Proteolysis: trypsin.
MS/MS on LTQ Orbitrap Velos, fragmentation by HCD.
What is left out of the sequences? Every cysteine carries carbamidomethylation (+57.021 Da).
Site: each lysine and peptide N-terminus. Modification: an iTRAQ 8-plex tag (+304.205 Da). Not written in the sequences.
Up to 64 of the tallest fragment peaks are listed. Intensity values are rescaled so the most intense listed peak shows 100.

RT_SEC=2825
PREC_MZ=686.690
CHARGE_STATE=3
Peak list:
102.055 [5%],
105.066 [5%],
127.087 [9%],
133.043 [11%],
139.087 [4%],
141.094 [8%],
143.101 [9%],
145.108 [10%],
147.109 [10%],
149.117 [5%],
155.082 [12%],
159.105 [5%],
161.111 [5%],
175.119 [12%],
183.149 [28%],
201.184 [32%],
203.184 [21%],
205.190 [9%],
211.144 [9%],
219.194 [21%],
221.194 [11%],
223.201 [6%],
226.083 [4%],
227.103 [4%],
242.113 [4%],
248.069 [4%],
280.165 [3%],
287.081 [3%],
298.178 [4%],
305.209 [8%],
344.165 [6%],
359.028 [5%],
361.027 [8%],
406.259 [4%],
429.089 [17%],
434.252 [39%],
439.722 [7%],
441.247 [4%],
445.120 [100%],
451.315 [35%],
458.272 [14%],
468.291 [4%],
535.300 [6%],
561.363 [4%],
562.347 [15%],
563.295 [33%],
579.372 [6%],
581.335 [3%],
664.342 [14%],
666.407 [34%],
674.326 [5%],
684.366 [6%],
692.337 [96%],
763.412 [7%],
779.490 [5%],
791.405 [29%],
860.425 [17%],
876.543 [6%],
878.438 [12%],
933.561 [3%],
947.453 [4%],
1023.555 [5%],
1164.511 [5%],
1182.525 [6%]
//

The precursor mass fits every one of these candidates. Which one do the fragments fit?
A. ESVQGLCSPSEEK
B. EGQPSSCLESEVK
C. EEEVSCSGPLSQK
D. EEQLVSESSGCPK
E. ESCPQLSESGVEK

EEEVSCSGPLSQK, choice C. How many b and y ions does each candidate match? 2 for A, 2 for B, 12 for C, 4 for D and 2 for E.

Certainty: firm, 99%
Peak labels: 102.055 is imm(E), 127.087 is int GP-CO, 133.043 is imm(C(cam)), 155.082 is int GP, 183.149 is int PL-CO, 211.144 is int PL, 242.113 is int SGP, 248.069 is int SC, 280.165 is int PLS-H2O, 298.178 is int PLS, 305.209 is cleaved tag, 406.259 is a1, 434.252 is b1, 451.315 is y1, 535.300 is a2, 561.363 is y2-H2O, 562.347 is y2-NH3, 563.295 is b2, 579.372 is y2, 664.342 is a3, 666.407 is y3, 674.326 is b3-H2O, 692.337 is b3, 763.412 is a4, 779.490 is y4, 791.405 is b4, 860.425 is b5-H2O, 876.543 is y5, 878.438 is b5, 933.561 is y6, 1164.511 is b8-H2O, 1182.525 is b8